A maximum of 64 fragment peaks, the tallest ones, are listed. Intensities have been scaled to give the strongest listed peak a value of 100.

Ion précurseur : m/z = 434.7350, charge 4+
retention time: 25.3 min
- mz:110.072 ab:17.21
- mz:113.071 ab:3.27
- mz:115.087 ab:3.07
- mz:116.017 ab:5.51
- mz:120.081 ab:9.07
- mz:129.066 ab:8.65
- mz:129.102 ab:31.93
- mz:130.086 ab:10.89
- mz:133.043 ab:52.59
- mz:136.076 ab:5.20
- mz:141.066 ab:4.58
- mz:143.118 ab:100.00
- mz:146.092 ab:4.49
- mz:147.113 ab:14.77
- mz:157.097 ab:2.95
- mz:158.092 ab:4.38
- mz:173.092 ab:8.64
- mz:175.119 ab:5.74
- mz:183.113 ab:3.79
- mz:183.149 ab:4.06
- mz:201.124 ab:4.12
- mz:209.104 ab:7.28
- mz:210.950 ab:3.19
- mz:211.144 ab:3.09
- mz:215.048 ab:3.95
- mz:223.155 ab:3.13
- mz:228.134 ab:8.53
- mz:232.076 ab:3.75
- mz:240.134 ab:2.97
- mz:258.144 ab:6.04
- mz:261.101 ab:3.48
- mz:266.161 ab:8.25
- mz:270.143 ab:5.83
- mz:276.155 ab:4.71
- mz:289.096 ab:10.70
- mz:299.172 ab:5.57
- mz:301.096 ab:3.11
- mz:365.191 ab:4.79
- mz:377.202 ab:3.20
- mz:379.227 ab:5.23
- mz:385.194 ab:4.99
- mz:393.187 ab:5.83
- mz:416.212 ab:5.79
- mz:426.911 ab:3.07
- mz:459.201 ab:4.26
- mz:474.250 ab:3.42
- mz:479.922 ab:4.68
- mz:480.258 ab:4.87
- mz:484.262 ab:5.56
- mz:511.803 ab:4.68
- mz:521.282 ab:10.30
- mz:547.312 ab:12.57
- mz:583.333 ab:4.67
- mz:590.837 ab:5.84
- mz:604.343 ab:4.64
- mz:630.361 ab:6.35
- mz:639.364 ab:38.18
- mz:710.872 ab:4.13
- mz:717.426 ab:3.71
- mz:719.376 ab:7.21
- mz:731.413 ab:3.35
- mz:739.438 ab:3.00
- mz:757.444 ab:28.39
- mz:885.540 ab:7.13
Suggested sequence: (cam)-IGAC(cam)PSAHKPLLGTEK (confidence 0.70)
Measured neutral mass: 1734.911 Da
Fragment assignments:
immonium H	110.072
internal GA	129.066
y1-H2O	129.102
y1-NH3	130.086
immonium C(cam)	133.043
a1	143.118
y1	147.113
internal PL-CO	183.149
y4-NH3²⁺	209.104
internal PL	211.144
b2	228.134
internal AC(cam)	232.076
y2-H2O	258.144
internal HK	266.161
y2	276.155
internal GAC(cam)	289.096
b3	299.172
y3	377.202
y7²⁺	379.227
internal PSAH	393.187
y4-H2O	416.212
b4	459.201
y13³⁺	479.922
y13³⁺ iso1	480.258
y9²⁺	511.803
internal PSAHK	521.282
y5	547.312
y11²⁺	590.837
y12-H2O²⁺	630.361
y12²⁺	639.364
y13-NH3²⁺	710.872
y13²⁺	719.376
y7-H2O	739.438
y7	757.444
y8	885.540

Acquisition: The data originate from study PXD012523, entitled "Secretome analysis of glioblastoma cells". The origin of the sample is Homo sapiens. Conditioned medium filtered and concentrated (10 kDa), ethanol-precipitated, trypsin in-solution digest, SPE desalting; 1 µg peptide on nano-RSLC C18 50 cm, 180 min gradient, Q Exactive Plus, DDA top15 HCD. The sample: strain: LN308 glioblastoma cell line; material: conditioned medium (secretome); medium: serum-free DMEM; extract: ethanol-precipitated proteins, tryptic digest. The proteins had been digested by trypsin. These are HCD spectra.